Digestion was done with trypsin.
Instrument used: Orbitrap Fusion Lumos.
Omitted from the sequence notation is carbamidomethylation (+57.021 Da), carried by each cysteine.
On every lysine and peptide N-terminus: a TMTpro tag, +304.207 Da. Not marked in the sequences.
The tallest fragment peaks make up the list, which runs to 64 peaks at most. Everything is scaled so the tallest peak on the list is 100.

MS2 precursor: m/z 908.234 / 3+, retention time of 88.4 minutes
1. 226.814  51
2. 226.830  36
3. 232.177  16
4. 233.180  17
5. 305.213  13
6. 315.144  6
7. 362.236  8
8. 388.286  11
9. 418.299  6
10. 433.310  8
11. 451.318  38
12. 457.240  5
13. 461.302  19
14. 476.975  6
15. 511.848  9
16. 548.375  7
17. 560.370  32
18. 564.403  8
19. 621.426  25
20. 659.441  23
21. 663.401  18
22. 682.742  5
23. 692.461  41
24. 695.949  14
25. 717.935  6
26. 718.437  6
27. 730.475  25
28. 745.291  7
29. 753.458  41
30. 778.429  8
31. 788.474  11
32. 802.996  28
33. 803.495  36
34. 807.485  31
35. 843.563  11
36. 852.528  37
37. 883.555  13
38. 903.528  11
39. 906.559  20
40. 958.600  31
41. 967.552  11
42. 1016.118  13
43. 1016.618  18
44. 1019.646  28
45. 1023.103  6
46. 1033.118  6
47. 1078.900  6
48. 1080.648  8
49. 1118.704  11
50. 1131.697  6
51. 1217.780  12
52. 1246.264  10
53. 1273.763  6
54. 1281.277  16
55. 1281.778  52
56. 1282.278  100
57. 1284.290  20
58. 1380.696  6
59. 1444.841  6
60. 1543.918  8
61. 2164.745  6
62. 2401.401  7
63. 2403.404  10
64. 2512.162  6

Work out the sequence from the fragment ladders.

In neutral form, the 3+ precursor at m/z 908.234 has a mass of 2721.680 Da.

We read the y series from the C-terminus, starting from water plus a proton (19.018):
y1 451.318: +432.300 = K(+304.21)
y2 564.403: +113.085 = L/I
y3 621.426: +57.023 = G
y4 692.461: +71.035 = A
y5 807.485: +115.024 = D
y6 906.559: +99.074 = V
y7 1019.646: +113.087 = L/I
y8 1118.704: +99.058 = V
y9 1217.780: +99.076 = V
Gap between the last y ion and the whole peptide (MH+): 1504.91 = unidentified residues

b ladder as read from the N-terminus, with a proton (1.007) as the base:
b1 362.236: +361.229 = G with the terminal +304.21
b2 461.302: +99.066 = V
b3 560.370: +99.068 = V
b4 659.441: +99.071 = V
b5 730.475: +71.034 = A
b6 843.563: +113.088 = L/I
b7 958.600: +115.037 = D

b 958.600 plus y 1217.780 differs from the neutral mass plus two protons by 547.31 = tentatively D + K(+304.21), order unknown

Together the steps give GVVVALD(547.31 Da)VVLVDAGLK, with each open stretch written as its mass. L is written for L/I.

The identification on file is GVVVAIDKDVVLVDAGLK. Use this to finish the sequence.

Gap 547.31 -> K[+304.2071]D (547.329)
Total: 2721.683 Da calculated, 2721.680 Da from the precursor.

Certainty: 0.99
Interpreted peaks:
ion	m/z
intact tag	305.213
b1	362.236
a2	433.310
y1	451.318
b2	461.302
b3	560.370
y2	564.403
y3	621.426
b4	659.441
y4	692.461
b8^2+	695.949
b5	730.475
b9^2+	753.458
b10^2+	802.996
b10^2+ iso1	803.495
y5	807.485
b6	843.563
b11^2+	852.528
y6	906.559
b7	958.600
b14^2+	1016.118
b14^2+ iso1	1016.618
y7	1019.646
y8	1118.704
y16^2+	1131.697
y9	1217.780